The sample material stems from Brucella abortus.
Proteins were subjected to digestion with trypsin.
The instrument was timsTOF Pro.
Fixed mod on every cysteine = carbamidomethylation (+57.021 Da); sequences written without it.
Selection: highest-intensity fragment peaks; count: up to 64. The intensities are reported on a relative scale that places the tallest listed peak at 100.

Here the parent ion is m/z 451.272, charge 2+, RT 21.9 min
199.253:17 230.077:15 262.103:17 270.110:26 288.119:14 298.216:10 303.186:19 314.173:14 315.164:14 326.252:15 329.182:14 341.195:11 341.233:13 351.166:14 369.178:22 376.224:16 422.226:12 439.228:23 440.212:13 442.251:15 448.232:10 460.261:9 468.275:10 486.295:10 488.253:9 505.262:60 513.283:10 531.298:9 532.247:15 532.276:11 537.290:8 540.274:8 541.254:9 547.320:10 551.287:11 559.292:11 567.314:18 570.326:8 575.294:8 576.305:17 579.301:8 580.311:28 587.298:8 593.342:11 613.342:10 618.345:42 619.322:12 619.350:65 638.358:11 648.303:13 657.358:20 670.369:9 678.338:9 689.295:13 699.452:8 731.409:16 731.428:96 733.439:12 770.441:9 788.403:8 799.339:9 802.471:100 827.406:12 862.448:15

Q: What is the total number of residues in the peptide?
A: Peptide length = 9 residues.

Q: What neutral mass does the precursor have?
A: 900.529 Da, calculated as (m/z − 1.00728) × 2.

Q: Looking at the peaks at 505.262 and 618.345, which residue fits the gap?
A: Measured gap 113.083 versus residue mass 113.084: a match to leucine or isoleucine (L/I).

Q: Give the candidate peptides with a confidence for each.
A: VALIEASAK (confidence 0.99)

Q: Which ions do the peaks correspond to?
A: 270.110 (int(EAS-H2O)), 288.119 (int(EAS)), 314.173 (int(IEA)), 376.224 (y4), 505.262 (y5), 618.345 (y6), 731.428 (y7), 802.471 (y8)

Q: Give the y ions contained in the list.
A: y4, y5, y6, y7 and y8.

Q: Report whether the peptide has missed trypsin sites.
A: Count: 0.

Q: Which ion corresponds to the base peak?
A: It is y8 at m/z 802.471: the last 8 residues (ALIEASAK), charge 1+.